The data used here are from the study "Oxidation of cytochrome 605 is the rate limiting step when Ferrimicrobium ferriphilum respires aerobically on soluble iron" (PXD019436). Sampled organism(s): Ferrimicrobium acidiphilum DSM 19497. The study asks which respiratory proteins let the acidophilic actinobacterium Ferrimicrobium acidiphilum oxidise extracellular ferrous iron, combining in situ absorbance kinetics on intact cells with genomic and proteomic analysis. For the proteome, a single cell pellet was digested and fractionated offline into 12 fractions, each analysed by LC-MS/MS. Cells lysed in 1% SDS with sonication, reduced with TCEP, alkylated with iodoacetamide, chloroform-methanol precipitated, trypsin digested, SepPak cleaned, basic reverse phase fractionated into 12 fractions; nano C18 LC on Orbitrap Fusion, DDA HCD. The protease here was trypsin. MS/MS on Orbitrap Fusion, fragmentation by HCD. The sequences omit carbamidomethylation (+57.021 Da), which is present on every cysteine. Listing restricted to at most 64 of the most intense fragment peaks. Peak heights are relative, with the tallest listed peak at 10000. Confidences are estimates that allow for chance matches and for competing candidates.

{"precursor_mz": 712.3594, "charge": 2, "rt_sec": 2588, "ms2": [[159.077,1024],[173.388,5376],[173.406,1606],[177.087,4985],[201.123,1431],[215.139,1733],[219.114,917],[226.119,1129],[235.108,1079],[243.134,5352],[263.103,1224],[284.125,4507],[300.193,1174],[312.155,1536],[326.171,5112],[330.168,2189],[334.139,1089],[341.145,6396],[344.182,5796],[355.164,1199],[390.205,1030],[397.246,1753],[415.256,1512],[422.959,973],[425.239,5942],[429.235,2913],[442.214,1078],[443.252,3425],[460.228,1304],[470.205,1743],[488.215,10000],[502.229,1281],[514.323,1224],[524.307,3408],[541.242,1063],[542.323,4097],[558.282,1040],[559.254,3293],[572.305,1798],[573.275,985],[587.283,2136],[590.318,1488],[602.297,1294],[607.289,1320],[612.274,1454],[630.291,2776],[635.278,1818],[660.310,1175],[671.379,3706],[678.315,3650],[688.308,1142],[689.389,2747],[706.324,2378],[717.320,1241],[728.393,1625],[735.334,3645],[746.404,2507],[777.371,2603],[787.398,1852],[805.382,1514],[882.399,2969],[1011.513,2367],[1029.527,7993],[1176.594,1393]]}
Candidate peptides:
1. IETVVFGPADFAAS (99%)
Elemental formula: C66H98N14O21
Explained intensity: 65%
Bonds covered: 9 of 13
Source protein: Malyl-CoA lyase (mcl1, A0A0D8FWP4)
Residues: 156-169
Species: Ferrimicrobium acidiphilum
Fragment annotation: 159.077 [y2-H2O], 177.087 [y2], 201.123 [int TV], 215.139 [a2], 219.114 [int FA], 226.119 [int GPA], 235.108 [int DF-CO], 243.134 [b2], 263.103 [int DF], 284.125 [int PAD], 300.193 [int TVV], 312.155 [int ETV-H2O], 326.171 [b3-H2O], 330.168 [int ETV], 334.139 [int ADF], 341.145 [int GPAD], 344.182 [b3], 415.256 [a4], 425.239 [b4-H2O], 429.235 [int ETVV], 443.252 [b4], 502.229 [int PADFA], 514.323 [a5], 524.307 [b5-H2O], 542.323 [b5], 671.379 [b6-H2O], 678.315 [y7], 689.389 [b6], 717.320 [y8-H2O], 728.393 [b7-H2O], 735.334 [y8], 746.404 [b7], 882.399 [y9], 1011.513 [b10-H2O], 1029.527 [b10], 1176.594 [b11]